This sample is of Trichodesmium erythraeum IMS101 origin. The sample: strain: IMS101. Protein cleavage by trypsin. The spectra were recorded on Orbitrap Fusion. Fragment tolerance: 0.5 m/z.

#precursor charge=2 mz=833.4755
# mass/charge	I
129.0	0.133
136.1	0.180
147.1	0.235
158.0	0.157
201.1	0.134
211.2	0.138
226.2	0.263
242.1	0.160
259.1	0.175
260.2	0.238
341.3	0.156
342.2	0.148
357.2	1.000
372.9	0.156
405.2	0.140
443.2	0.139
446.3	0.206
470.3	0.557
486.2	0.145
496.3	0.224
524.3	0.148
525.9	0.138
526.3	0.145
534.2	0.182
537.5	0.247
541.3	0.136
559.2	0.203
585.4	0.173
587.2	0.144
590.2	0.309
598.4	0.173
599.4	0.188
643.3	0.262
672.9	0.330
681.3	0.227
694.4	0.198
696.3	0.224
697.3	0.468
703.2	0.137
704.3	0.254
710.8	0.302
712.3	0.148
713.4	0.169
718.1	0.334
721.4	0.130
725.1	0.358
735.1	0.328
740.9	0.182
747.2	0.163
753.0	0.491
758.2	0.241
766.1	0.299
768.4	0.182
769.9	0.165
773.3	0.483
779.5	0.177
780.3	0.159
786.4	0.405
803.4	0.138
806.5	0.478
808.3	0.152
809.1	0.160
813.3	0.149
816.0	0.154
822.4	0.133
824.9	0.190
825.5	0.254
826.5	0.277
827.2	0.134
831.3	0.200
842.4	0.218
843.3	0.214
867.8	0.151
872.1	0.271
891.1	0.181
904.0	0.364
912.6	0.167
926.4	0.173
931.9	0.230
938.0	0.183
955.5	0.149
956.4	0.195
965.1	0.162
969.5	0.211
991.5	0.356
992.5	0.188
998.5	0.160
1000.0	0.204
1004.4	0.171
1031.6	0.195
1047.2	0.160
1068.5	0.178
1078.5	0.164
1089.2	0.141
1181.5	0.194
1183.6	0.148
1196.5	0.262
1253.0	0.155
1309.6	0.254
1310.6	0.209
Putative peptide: KPKEDLLNEELPLK (confident, 99%)
Modifications: none | Calculated monoisotopic mass: 1664.9349 Da | Mass error: +0.9 ppm | Backbone bonds with an ion: 10 of 13 | Taxon: Trichodesmium erythraeum | Neutral mass: 1664.936 Da | Residues whose order the peaks leave open: K1-P2, K3-E4, N8-E9
Peaks accounted for: 147.1 y1, 260.2 y2, 357.2 y3, 470.3 y4, 599.4 y5, 842.4 y7, 955.5 y8, 1068.5 y9, 1183.6 y10, 226.2 b2, 598.4 b5, 1196.5 b10, 1309.6 b11, 242.1 y2-18, 694.4 b6-17, 806.5 b7-18, 1310.6 b11 13C